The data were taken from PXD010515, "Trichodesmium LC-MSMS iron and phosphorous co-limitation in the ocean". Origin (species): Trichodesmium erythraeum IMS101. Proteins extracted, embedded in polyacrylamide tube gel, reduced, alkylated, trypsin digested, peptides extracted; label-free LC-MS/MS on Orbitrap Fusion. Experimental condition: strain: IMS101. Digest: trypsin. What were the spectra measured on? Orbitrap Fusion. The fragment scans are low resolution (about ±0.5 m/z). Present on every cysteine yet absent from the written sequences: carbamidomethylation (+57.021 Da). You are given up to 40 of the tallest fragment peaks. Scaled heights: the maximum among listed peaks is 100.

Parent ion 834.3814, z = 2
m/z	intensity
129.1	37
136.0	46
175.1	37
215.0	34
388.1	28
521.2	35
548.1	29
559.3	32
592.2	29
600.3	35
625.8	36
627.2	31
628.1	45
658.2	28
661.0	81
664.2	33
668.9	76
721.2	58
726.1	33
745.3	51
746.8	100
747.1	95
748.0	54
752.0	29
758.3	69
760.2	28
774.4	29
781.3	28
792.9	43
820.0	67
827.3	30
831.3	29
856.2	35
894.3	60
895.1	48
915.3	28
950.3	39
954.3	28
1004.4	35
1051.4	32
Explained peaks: {"627.2": "y5", "774.4": "y6 +F", "894.3": "b8", "129.1": "y1-18"}
Top hit: TGSDKFEEFAFFDK
Est. probability: 0.60
Next best: anything else - 0.40